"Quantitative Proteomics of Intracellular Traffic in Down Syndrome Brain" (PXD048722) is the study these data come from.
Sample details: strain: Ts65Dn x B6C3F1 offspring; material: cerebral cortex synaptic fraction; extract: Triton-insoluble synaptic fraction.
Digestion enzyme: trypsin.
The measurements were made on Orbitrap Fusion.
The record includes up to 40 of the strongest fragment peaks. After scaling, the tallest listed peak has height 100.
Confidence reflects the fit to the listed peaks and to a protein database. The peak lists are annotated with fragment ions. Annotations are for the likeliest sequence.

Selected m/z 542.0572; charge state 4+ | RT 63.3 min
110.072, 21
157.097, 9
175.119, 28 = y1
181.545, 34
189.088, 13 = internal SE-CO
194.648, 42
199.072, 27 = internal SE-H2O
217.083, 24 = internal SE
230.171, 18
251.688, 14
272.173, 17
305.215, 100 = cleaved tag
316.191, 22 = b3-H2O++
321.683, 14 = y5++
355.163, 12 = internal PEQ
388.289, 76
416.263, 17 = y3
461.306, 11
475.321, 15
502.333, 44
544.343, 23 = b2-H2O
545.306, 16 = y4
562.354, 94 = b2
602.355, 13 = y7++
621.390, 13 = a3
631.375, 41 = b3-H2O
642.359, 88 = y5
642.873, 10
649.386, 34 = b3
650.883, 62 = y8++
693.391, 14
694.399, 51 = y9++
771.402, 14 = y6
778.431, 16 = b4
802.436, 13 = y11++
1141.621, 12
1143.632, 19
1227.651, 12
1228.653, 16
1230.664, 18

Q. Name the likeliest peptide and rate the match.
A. (ac)-SK(tmtpro)SESPK(tmtpro)EPEQLR
Confidence: secure

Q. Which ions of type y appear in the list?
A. y1, y3, y4, y5, y6, y7, y8, y9 and y11.

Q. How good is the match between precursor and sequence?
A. Computed m/z 542.0569, giving +0.6 ppm error.

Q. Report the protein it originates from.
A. Heterogeneous nuclear ribonucleoprotein A1 (Hnrnpa1, P49312), residues 2 to 14.

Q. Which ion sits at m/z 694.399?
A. m/z 694.399 = y9++; the last 9 residues (SPKEPEQLR), charge 2+.